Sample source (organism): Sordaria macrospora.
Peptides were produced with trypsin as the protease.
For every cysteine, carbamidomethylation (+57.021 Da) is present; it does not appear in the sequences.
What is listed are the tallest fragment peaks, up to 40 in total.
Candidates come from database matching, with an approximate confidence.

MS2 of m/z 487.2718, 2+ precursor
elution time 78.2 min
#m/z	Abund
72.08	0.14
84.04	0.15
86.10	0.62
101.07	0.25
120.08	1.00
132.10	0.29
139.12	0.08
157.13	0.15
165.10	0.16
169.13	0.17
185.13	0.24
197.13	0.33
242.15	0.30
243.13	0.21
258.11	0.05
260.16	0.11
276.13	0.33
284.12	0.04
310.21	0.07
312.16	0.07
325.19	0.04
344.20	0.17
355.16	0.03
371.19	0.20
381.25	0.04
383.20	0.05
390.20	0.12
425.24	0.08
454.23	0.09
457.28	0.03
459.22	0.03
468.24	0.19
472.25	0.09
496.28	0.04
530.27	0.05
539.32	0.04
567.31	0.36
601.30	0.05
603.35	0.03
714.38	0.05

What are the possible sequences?
IAADPVFQL
P(correct): 0.99
Not ruled out: -

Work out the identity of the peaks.
imm(F) at 120.08; imm(L/I) at 86.10; b6 at 567.31; PV internal at 197.13; FQ internal at 276.13; y2-H2O at 242.15; y1 at 132.10; imm(Q) at 101.07; b2 at 185.13; y2-NH3 at 243.13; b4 at 371.19; b5 at 468.24; PV-CO internal at 169.13; PVF internal at 344.20; a2 at 157.13; imm(Q-NH3) at 84.04; imm(V) at 72.08; y3-NH3 at 390.20; y2 at 260.16; PVFQ internal at 472.25; DPV internal at 312.16; AAD internal at 258.11; b7 at 714.38; a6 at 539.32; ADP internal at 284.12; y5 at 603.35; AADP internal at 355.16; DPVF internal at 459.22

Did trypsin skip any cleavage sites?
It has none.

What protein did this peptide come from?
Citrate synthase (SMACR_05990, A0A8S8ZT26), residues 374 to 382.

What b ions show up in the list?
b2, b4, b5, b6 and b7.

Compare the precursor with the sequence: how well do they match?
The theoretical value, m/z 487.2713, yields a relative error of +1.0 ppm.